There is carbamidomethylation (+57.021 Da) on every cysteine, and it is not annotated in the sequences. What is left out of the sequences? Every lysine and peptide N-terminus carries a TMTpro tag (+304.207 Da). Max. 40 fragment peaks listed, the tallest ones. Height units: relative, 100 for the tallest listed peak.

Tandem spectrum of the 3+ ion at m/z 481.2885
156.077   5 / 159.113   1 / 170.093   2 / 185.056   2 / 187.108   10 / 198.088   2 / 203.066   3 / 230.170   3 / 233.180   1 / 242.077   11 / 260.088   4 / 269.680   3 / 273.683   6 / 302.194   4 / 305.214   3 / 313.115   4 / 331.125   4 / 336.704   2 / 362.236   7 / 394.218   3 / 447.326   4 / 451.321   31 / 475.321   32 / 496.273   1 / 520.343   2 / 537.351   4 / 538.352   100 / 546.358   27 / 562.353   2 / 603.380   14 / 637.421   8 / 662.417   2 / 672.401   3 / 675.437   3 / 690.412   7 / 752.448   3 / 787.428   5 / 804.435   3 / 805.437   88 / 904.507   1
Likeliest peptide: GIAGSDVSK (confident, 99%)
PTMs: only the fixed ones
Formula: C50[13C]14H110N12[15N]4O20
Calculated mass: 1440.8433 Da
Intensity explained: 89%
Neutral mass: 1440.844 Da
Residues the ladder does not order: none
Fragment ions: {"int VS-CO": 159.113, "int SD-H2O": 185.056, "int VS": 187.108, "int SD": 203.066, "int GSD-H2O": 242.077, "int GSD": 260.088, "y2 2+": 269.680, "cleaved tag": 305.214, "int AGSD": 331.125, "b1": 362.236, "a2": 447.326, "y1": 451.321, "b2": 475.321, "y2-H2O": 520.343, "y2": 538.352, "b3": 546.358, "b4": 603.380, "y3": 637.421, "a5": 662.417, "b5-H2O": 672.401, "b5": 690.412, "y4": 752.448, "b6-H2O": 787.428, "b6": 805.437, "b7": 904.507}

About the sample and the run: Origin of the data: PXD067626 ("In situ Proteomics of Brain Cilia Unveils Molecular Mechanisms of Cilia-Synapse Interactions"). Taxon: Mus musculus. Sample details: extract: streptavidin-enriched biotinylated proteins; fraction: fraction 6. Enzyme used for proteolysis: trypsin. The fragmentation method was HCD.